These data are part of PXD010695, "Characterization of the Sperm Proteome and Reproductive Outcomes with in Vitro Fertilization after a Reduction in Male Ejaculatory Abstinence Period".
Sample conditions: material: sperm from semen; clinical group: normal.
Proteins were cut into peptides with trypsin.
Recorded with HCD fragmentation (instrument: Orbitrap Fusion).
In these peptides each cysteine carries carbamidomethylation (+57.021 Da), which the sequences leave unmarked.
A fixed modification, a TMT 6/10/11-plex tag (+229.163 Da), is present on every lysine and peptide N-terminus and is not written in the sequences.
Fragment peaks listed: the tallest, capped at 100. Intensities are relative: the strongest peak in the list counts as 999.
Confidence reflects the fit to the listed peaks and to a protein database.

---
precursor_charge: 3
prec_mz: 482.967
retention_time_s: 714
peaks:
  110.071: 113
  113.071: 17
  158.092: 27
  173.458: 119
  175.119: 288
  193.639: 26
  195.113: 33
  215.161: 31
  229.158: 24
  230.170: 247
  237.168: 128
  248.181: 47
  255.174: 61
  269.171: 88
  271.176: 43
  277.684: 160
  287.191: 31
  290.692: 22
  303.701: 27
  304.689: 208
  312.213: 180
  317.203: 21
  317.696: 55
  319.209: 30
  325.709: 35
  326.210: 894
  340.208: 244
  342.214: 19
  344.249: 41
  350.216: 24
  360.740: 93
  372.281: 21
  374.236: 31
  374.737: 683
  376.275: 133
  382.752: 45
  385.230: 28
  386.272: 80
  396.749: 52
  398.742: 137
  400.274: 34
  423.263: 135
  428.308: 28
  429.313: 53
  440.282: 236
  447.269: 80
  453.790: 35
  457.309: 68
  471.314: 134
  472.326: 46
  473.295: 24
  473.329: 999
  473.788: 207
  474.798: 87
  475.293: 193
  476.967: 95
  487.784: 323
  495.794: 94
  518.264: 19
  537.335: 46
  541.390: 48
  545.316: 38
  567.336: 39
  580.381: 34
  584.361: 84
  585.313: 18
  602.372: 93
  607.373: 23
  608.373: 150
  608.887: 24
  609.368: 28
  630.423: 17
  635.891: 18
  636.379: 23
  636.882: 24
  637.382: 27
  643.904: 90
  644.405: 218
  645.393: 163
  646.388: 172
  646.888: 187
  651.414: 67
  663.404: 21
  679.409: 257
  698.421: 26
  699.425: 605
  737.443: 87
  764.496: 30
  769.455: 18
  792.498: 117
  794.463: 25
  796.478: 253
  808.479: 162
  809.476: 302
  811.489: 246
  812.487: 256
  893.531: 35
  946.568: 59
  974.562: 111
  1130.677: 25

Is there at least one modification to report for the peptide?
No, none.

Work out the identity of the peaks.
- y1, 376.28
- y2, 473.33
- y2 2+, 237.17
- y3, 602.37
- y4, 699.43
- y4 2+, 350.22
- y5, 796.48
- y5 2+, 398.74
- y6, 893.53
- y6 2+, 447.27
- y7 2+, 495.79
- b1, 386.27
- b1 2+, 193.64
- b2, 457.31
- b2 2+, 229.16
- b3 2+, 277.68
- b4, 651.41
- b4 2+, 326.21
- b5 2+, 374.74
- b6 2+, 423.26
- b7, 974.56
- b7 2+, 487.78
- y3-H2O, 584.36
- b2-NH3, 440.28
- b3-NH3, 537.34
- b3-NH3 2+, 269.17
- b4-H2O 2+, 317.20
- b4-NH3 2+, 317.70
- a2, 429.31
- a7, 946.57
- precursor-H2O 3+, 476.97
- internal PP, 195.11
- internal PPPPE, 518.26
- tag ion, 230.17

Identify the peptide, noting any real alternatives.
  RAPPPPEPK, very high

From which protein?
Glyceraldehyde-3-phosphate dehydrogenase, testis-specific (GAPDHS, O14556), residues 25 to 33.

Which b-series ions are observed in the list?
b1, b2, b3, b4, b5, b6 and b7.